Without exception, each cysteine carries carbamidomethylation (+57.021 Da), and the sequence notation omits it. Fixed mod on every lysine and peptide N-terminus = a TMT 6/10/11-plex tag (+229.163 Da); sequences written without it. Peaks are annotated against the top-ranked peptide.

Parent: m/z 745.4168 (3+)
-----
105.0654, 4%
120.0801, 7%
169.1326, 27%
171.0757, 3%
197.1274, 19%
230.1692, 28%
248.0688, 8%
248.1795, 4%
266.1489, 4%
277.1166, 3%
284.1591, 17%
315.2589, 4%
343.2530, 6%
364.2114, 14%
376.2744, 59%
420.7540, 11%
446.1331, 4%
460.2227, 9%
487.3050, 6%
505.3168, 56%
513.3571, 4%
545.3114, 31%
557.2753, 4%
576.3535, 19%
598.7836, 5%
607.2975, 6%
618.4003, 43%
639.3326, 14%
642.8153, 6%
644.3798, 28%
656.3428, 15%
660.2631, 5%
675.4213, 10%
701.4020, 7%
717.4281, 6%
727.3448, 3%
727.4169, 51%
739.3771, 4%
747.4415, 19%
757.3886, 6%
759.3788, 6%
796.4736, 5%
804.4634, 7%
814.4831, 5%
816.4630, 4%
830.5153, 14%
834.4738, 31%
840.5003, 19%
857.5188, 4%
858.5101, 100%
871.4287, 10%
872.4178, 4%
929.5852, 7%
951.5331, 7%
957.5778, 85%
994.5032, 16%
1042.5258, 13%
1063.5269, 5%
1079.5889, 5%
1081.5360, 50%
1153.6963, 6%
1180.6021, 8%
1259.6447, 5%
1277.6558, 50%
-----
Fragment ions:
mz,ion
169.1326,int(VP-CO)
197.1274,int(VP)
230.1692,tag ion
248.0688,int(SC)
266.1489,int(PVS-H2O)
284.1591,int(PVS)
315.2589,a1
343.2530,b1
376.2744,y1
487.3050,y2-H2O
505.3168,y2
545.3114,b3
618.4003,y3
639.3326,y9(2+)
644.3798,b4
660.2631,int(PVSCSE)
727.4169,b5-H2O
747.4415,y4
816.4630,y5-H2O
830.5153,a6
834.4738,y5
840.5003,b6-H2O
858.5101,b6
929.5852,a7
957.5778,b7
994.5032,y6
1063.5269,y7-H2O
1081.5360,y7
1153.6963,b9
1180.6021,y8
1259.6447,y9-H2O
1277.6558,y9
Match: LSDVTLVPVSCSELEK (confidence 99%)
PTMs: only the fixed ones
Monoisotopic mass: 2233.2281 Da
Intensity explained: 79%
Cleavages seen: 13 of 15
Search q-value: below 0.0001
Protein match: DDAH family member 2, ADMA-independent (DDAH2, A0ABI7Y225)
Order not shown by the fragments: S2-D3, T5-L6

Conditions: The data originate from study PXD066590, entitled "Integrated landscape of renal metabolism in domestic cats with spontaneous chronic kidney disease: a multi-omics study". Sample species: Felis catus. Recorded for this sample: material: kidney cortex. The proteins had been digested by trypsin. Spectrometer: Orbitrap Fusion Lumos.